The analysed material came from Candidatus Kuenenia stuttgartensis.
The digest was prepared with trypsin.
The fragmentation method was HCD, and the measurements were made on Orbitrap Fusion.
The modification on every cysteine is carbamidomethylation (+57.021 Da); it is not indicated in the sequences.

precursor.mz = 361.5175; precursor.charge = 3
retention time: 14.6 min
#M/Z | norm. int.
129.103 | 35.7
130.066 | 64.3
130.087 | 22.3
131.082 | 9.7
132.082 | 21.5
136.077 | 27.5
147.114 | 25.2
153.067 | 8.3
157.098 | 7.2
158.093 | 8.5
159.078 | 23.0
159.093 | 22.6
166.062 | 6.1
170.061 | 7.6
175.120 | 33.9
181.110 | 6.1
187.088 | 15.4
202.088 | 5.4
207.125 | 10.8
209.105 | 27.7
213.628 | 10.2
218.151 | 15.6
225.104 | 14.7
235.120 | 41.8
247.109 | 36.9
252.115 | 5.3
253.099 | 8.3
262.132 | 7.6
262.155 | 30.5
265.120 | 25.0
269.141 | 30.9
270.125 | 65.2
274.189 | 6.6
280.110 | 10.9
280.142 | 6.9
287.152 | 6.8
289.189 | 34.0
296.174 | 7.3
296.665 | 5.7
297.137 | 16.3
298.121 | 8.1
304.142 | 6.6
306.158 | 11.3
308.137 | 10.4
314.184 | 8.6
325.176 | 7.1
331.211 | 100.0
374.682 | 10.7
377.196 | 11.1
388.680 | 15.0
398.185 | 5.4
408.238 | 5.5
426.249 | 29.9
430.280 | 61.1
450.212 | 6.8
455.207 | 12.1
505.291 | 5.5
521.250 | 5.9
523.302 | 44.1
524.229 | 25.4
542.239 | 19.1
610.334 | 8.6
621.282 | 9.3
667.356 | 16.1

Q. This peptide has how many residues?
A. Its length is 10 residues.

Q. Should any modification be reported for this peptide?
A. No modification to report.

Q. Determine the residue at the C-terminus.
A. K = lysine.

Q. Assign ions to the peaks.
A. 147.114 y1 +K, 218.151 y2 +A, 289.189 y3 +A, 426.249 y4 +H, 213.628 y4++, 523.302 y5 +P, 262.155 y5++, 610.334 y6 +S, 667.356 y7 +G, 129.103 y1-H2O, 130.087 y1-NH3, 408.238 y4-H2O, 296.665 y6-H2O++, 325.176 y7-H2O++, 297.137 b2-H2O, 298.121 b2-NH3, 398.185 b3-H2O, 455.207 b4-H2O, 542.239 b5-H2O, 388.680 b7-H2O++, 287.152 a2, 280.142 internal HAA, 306.158 internal PHA, 377.196 internal PHAA, 159.093 imm. W

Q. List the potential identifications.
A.
  QWTGSPHAAK | 99%

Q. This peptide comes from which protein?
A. Putative undeca heme containing cytochrome c protein (torC, Q1Q0V4, Kuenenia stuttgartiensis), residues 210 to 219.

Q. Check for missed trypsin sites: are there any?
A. There are none.

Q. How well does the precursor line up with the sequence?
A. Against the calculated m/z of 361.5174, the error is +0.2 ppm.

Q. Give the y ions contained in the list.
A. y1, y2, y3, y4, y5, y6 and y7.